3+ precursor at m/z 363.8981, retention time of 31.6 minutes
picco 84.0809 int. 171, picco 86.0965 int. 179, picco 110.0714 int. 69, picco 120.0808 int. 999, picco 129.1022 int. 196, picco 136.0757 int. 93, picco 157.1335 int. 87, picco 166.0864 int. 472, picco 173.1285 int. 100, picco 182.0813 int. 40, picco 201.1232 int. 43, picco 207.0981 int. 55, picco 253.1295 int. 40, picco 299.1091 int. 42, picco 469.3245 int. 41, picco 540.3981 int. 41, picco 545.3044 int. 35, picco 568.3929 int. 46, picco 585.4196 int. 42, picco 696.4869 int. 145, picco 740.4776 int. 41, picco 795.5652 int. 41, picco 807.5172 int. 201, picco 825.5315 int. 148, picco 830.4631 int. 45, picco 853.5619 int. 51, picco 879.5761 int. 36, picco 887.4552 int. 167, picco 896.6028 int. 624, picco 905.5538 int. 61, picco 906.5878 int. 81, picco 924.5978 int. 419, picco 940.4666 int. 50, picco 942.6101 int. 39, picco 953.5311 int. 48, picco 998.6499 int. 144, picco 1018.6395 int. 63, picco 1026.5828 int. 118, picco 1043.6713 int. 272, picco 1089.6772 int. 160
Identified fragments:
y1 +F	166.09
y7	905.55
y8 +I	1018.64
b4	469.32
b5 +V	568.39
b6 +K	696.49
b7 +E	825.53
b8 +V	924.60
b7-H2O	807.52
b8-H2O	906.59
a2	157.13
a5	540.40
a8	896.60
parent	1089.68
imm(K-NH3)	84.08
imm(L/I)	86.10
imm(F)	120.08
Top candidate: AIRKVKEVF
Confidence: confident, 99%
Mods: none | Formula: C51H88N14O12 | Calculated monoisotopic mass: 1088.6706 Da | Matched intensity: 69% | Backbone bonds with an ion: 7 of 8 | Protein match: GTPase IMAP family member 5 (GIMAP5, Q96F15) | Position in protein: 130-138 | Species: Homo sapiens | Neutral mass: 1088.672 Da

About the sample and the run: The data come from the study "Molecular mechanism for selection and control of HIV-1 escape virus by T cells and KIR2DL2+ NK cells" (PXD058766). Species listed for the study: Homo sapiens and Human immunodeficiency virus 1. The sample: strain: CD4.221-C*12:02; material: B lymphoblastoid cells; treatment: HIV-1 NL4-3 PolV472A infection; genotype: virus Pol V472A mutant; time: 3 days post infection; extract: HLA class I peptides (W6/32 immunoprecipitation); fraction: odd fraction pool. Proteolytic digestion was not part of the sample preparation. Instrument = Q Exactive HF.